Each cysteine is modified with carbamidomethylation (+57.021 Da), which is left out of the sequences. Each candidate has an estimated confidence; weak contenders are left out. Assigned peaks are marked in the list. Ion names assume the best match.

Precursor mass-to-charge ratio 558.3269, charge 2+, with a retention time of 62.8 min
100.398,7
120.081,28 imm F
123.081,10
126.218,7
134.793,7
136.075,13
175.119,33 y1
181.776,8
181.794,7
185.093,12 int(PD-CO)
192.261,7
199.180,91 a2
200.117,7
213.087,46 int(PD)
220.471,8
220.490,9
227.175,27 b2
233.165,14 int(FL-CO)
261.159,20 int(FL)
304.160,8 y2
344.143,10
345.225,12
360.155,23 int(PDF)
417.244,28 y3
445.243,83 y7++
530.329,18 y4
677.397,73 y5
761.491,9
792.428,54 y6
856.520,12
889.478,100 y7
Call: LLPDFLLER
Probability: 99%
Mods: none
Chemical formula: C53H86N12O14
Theoretical neutral mass: 1114.6386 Da
Precursor error: +0.5 ppm
Intensity explained: 83%
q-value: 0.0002
Protein: Interferon-related developmental regulator 2 (Ifrd2, Q9D8U0)
Position in protein: 107-115
Species: Mus musculus
Order not shown by the fragments: none

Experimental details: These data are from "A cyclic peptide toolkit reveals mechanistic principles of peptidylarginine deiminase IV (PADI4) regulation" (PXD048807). The sample was prepared from Mus musculus. Conditions of this sample: strain: E14 mouse embryonic stem cells; material: cell lysate; genotype: stable expression of human PADI4; extract: cyclic peptide pull-down. Protein digestion was performed with trypsin. Setup: Q Exactive, HCD.